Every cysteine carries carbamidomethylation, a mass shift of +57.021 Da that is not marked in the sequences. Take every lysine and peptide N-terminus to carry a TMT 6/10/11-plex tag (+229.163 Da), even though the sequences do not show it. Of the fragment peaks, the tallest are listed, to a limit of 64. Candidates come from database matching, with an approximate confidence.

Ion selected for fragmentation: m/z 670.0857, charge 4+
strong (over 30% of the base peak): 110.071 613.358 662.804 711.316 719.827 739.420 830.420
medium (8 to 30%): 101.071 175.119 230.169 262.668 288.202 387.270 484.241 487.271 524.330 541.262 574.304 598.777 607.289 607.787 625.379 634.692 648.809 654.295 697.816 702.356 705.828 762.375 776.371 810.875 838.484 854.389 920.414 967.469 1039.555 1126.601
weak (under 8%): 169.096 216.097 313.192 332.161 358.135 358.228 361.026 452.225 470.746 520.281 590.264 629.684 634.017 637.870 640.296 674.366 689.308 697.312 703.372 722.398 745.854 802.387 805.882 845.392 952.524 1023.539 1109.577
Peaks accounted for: y1 +R (175.119), y2 +I (288.202), y3 +V (387.270), y4 +H (524.330), y4^2 (262.668), y5 +T (625.379), y5^2 (313.192), y6 +N (739.420), y7 +V (838.484), y8 +N (952.524), y9 +S (1039.555), y9^2 (520.281), y10 +S (1126.601), b1 +Q (358.228), b2 +E (487.271), b3 +S (574.304), b4 +Q (702.356), b5 +Q (830.420), b6 +H (967.469), b6^2 (484.241), b7^2 +N (541.262), b8^2 +D (598.777), b9^2 +Q (662.804), b10^2 +N (719.827), b11^2 +I (776.371), b14^2 +SSN (920.414), y6-NH3 (722.398), y10-NH3 (1109.577), b8-NH3^2 (590.264), b9-NH3^2 (654.295), b10-NH3^2 (711.316), b12-H2O^2 (810.875), b13-H2O^2 (854.389), a4 (674.366), internal SQ (216.097), internal NDQ (358.135), internal VNTH (452.225), Q immonium (101.071), H immonium (110.071), whole tag (230.169)
Proposed peptide: QESQQHNDQNISSNVNTHVIR (0.99)
Precursor mass error: -1.1 ppm
Explained intensity: 78%
Cleavages seen: 20 of 20

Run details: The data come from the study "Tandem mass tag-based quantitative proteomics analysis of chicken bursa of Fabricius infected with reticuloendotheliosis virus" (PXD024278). This one is from Gallus gallus. Sample conditions: strain: specific-pathogen-free chicken; material: bursa of Fabricius; fraction: 5. The digesting enzyme was trypsin. Recorded with HCD fragmentation (instrument: Q Exactive Plus).